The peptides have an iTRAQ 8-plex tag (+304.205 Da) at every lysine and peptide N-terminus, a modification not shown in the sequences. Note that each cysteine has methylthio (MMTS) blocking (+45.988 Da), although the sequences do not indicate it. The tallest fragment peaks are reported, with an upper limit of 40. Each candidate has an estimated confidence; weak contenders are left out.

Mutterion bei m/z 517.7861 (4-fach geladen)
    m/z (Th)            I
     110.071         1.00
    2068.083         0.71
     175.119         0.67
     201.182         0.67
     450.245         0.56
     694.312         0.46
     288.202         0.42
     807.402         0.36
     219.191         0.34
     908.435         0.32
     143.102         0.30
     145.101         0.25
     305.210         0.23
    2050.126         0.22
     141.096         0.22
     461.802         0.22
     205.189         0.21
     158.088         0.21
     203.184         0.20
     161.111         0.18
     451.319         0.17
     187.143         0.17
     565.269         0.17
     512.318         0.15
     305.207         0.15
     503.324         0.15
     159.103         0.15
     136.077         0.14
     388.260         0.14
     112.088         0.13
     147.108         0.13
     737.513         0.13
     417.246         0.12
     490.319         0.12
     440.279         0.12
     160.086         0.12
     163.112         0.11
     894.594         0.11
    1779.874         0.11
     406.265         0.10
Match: KGQTHTLEDFQR
ID confidence: 90%
Other candidates: nothing close
Calculated monoisotopic mass: 2067.1323 Da
Precursor error: -8.2 ppm
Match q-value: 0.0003
Source protein: 3-hydroxyacyl-CoA dehydrogenase type-2 (HSD17B10, Q99714)
Species: Homo sapiens
Marked peaks: y1 +R (175.119) | y3 +FQ (450.245) | y4 +D (565.269) | y5 +E (694.312) | y6 +L (807.402) | y7 +T (908.435) | b1 +K (737.513) | b3++ +GQ (461.802) | b4++ +T (512.318) | b4-H2O++ (503.324) | a3 (894.594) | imm H (110.071) | imm R-NH3 (112.088) | tag ion (305.210)

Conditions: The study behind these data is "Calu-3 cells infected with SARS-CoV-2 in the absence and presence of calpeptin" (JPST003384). The sample is from Homo sapiens. Recorded for this sample: strain: Calu-3; material: cells. The proteins underwent trypsin digestion. Instrument of acquisition: TripleTOF 5600.